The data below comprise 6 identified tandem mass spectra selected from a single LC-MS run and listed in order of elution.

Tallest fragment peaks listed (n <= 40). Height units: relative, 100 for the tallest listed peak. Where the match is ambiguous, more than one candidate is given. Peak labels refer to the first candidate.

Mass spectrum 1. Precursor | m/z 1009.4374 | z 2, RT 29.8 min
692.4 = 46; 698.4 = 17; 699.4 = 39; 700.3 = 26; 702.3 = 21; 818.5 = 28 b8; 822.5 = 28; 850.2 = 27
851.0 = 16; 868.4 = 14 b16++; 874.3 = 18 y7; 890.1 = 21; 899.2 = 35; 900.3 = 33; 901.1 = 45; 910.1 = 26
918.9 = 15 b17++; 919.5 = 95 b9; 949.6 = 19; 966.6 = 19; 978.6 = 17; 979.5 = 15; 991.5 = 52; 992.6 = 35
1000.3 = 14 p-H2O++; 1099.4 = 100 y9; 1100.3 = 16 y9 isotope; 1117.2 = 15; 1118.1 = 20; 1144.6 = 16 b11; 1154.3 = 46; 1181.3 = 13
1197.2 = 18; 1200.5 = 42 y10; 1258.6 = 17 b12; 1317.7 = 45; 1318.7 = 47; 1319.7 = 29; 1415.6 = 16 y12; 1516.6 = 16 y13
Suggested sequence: TTGIETSKTPQNSDDC[+57.0215]TY
P(correct): 90%
Alternative assignments: n/a
Precursor mass error: +1.0 ppm
Bonds covered: 8 of 17
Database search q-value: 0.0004

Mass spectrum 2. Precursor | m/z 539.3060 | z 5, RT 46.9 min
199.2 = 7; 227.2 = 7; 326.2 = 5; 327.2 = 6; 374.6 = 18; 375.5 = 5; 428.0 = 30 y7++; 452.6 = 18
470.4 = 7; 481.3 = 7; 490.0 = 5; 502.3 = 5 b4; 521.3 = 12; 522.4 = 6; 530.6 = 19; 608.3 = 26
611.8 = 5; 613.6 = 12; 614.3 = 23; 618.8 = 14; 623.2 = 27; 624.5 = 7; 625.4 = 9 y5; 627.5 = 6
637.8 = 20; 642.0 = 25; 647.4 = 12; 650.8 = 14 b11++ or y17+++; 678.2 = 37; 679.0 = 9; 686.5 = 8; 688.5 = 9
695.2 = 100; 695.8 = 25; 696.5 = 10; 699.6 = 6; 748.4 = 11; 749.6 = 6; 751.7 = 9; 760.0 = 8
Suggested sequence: KNMKKIVDQNTKLAPETKAVIHW
P(correct): 90%
Alternative assignments: n/a
Precursor mass error: +1.6 ppm
Bonds covered: 3 of 22
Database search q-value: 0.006
Source protein: Carboxypeptidase E (CPE, P16870)

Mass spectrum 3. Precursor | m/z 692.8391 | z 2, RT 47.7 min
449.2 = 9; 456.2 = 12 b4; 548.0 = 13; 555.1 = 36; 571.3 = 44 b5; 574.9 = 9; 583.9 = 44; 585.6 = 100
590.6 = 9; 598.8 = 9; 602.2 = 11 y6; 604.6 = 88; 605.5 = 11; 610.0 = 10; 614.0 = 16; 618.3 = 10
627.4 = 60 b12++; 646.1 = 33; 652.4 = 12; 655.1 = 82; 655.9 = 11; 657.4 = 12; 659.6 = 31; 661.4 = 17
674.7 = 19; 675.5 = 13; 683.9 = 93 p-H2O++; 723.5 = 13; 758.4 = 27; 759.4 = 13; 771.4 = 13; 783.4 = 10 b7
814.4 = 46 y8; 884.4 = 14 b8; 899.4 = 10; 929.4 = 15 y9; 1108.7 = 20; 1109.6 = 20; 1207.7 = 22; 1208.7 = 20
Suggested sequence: DRALDPDTGPNTL
P(correct): 90%
Alternative assignments: n/a
Precursor mass error: +0.5 ppm
Bonds covered: 5 of 12
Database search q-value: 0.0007
Source protein: Protocadherin-12 (PCDH12, Q9NPG4)

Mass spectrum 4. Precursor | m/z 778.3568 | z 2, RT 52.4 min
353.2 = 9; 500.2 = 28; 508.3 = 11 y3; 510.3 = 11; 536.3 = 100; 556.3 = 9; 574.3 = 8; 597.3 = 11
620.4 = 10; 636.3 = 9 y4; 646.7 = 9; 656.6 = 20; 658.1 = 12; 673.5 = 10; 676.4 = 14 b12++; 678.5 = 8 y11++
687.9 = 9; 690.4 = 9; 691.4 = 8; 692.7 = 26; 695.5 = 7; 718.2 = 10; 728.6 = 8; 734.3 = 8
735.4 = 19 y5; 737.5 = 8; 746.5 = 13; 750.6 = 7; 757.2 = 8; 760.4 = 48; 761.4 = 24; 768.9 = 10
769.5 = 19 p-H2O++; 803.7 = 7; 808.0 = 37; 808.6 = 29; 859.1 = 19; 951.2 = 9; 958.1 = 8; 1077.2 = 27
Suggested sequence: SLESSTSEVQRM[+15.9949]W
P(correct): 99%
Alternative assignments: n/a
Precursor mass error: +0.4 ppm
Bonds covered: 5 of 12
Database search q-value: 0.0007
Source protein: Desmocollin-2 (DSC2, Q02487)

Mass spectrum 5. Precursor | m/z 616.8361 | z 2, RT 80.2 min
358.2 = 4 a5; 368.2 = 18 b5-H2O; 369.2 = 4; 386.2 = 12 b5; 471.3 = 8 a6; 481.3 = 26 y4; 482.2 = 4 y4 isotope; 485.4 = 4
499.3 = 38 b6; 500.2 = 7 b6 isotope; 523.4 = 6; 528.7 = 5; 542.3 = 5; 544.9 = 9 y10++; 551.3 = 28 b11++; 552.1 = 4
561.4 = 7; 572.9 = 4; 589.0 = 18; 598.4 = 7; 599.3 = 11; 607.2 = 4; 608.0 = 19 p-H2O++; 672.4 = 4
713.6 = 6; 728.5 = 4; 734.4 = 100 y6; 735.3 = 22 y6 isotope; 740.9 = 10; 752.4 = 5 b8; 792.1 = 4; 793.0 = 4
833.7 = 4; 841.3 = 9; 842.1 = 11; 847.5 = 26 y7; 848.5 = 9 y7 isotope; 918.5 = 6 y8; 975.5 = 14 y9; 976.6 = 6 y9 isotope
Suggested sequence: SGLGALPRYGEL
P(correct): 99%
Alternative assignments: n/a
Precursor mass error: +1.3 ppm
Bonds covered: 7 of 11
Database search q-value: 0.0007
Source protein: FRAS1-related extracellular matrix protein 2 (FREM2, Q5SZK8)

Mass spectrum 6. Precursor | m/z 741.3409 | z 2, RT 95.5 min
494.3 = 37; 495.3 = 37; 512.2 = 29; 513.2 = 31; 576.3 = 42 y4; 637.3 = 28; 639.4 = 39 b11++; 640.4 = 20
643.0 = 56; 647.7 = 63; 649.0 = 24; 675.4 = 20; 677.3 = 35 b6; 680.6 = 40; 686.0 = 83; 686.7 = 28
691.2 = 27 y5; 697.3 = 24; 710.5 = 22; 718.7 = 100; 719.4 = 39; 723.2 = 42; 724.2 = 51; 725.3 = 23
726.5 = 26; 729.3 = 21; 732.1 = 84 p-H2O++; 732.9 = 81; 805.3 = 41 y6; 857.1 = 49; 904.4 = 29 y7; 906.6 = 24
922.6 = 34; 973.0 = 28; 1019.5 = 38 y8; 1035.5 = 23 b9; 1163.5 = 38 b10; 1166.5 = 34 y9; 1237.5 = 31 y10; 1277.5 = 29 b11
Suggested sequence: MLAFDVNDEKNW
P(correct): 99%
Alternative assignments: n/a
Precursor mass error: +1.1 ppm
Bonds covered: 10 of 11
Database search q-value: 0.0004
Source protein: Alpha-1-acid glycoprotein 1 (ORM1, P02763)

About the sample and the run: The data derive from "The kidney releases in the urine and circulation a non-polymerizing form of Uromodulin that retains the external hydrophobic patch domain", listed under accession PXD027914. Organism of origin: Homo sapiens. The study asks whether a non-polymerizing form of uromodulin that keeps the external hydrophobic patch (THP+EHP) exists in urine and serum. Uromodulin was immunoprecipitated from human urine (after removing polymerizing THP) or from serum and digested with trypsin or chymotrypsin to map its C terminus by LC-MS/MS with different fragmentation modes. Sample details: method: Orbitrap Fusion Lumos, chymotrypsin digest, CID. The proteins underwent chymotrypsin digestion. Fragmentation = CID. Fragment tolerance: 0.5 m/z.